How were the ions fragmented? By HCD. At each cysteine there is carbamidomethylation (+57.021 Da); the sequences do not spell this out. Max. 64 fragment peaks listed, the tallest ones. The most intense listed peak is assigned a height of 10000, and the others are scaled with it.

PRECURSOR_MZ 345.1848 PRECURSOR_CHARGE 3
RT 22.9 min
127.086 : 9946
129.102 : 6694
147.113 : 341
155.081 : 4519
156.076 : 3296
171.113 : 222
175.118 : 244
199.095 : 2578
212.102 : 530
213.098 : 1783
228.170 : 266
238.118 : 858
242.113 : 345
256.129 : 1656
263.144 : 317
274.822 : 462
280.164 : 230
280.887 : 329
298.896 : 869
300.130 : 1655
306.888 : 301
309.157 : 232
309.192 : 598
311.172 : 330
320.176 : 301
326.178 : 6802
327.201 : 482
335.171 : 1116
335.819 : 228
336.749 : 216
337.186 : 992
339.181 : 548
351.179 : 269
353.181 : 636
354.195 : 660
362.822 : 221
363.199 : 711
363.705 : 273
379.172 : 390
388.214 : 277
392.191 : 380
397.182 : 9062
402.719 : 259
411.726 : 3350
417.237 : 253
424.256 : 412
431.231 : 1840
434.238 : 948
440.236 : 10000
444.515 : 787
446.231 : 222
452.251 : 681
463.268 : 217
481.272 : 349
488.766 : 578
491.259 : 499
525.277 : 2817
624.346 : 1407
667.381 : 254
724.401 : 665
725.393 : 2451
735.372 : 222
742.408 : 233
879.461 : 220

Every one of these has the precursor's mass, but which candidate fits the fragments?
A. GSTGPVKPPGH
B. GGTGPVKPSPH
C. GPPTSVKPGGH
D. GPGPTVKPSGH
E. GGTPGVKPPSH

Choice D, GPGPTVKPSGH. b and y ions matched in the spectrum: 4 for A, 2 for B, 8 for C, 17 for D and 2 for E.

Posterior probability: 0.99
Peak labels: 440.236 is y9^2, 127.086 is a2, 397.182 is y4, 326.178 is y10^3, 155.081 is b2, 411.726 is y8^2, 156.076 is y1, 525.277 is y5, 199.095 is y4^2, 725.393 is y7, 213.098 is y2, 256.129 is int(GPT), 300.130 is y3, 624.346 is y6, 238.118 is int(GPT-H2O), 363.199 is y7^2, 452.251 is int(PGPTV), 354.195 is y7-H2O^2, 353.181 is int(PGPT), 488.766 is y10^2, 339.181 is precursor-H2O^3, 212.102 is b3, 491.259 is b6-H2O, 274.822 is y8^3, 379.172 is y4-H2O, 392.191 is b5-H2O, 242.113 is int(PSG), 263.144 is y5^2, 228.170 is int(VK), 402.719 is b9-NH3^2, 309.157 is b4, 879.461 is y9